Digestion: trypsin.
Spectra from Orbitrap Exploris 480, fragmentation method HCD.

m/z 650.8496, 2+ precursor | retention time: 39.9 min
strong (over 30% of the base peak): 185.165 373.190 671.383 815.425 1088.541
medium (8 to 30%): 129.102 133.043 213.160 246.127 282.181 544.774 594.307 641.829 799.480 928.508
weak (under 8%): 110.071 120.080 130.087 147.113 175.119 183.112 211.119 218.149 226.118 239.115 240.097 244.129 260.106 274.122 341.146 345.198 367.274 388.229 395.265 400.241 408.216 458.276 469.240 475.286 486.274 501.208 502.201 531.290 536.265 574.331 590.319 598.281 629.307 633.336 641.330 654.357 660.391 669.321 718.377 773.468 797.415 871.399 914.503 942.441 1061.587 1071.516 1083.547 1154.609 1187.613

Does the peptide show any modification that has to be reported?
Yep: carbamidomethylation on C3.

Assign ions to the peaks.
y1 +K 147.113 | y2 +A 218.149 | y4 +KE 475.286 | y5 +D 590.319 | y6 +Q 718.377 | y7 +P 815.425 | y7++ 408.216 | y8 +I 928.508 | y9 +C[+57.0215] 1088.541 | y9++ 544.774 | y10 +V 1187.613 | y10++ 594.307 | b2 +IV 213.160 | b3 +C[+57.0215] 373.190 | b4 +I 486.274 | b9 1083.547 | y1-H2O 129.102 | y1-NH3 130.087 | y7-H2O 797.415 | y9-NH3 1071.516 | y9-NH3++ 536.265 | b8-NH3++ 469.240 | a2 185.165 | a3 345.198 | a4 458.276 | internal PQ 226.118 | internal DK 244.129 | internal C[+57.0215]I-CO 246.127 | internal VC[+57.0215] 260.106 | internal C[+57.0215]I 274.122 | internal PQD 341.146 | internal PQDKE 598.281 | internal PQDKEA 669.321 | immonium C(cam) 133.043

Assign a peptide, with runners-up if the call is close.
{"IVC[+57.0215]IPQDKEAK": "99%"}

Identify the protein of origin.
Lipoprotein (BILFYP9_02675, A0A6N2VK33, Bacteroides intestinalis), residues 118 to 128 (not unique: other genes encoding it, 5).

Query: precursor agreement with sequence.
Since the calculated m/z is 650.8501, the error works out to -0.8 ppm.

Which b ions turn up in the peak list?
b2, b3, b4 and b9.

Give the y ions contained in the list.
y1, y2, y4, y5, y6, y7, y8, y9 and y10.